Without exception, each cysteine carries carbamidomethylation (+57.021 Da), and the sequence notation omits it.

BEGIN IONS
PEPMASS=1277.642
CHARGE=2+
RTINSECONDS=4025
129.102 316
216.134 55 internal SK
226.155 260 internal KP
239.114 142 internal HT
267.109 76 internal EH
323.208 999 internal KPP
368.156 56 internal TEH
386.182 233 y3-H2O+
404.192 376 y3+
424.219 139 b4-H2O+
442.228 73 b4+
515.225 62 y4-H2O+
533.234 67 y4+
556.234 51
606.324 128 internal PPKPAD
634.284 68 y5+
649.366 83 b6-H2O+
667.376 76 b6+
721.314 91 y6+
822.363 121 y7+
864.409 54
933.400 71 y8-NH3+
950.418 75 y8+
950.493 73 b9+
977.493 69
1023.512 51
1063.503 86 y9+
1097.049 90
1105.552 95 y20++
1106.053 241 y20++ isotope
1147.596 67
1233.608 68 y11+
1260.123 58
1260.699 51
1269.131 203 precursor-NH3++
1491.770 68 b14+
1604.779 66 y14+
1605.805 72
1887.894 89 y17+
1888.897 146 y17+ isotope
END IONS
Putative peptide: ESKPPKPADEEIGIIQTSTEHTF, 99%
Molecular formula: C112H176N28O40 | Calculated monoisotopic mass: 2553.2599 Da | Explained intensity: 83% | Protein's organism: Homo sapiens

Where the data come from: The sample is from Homo sapiens. Sample details: clinical group: histologically normal; time: fetal; material: brain; extract: basic reversed-phase peptide fractionation; method: basic reversed-phase fractionation, LTQ Orbitrap Elite; fraction: 19. Precursors were fragmented using HCD.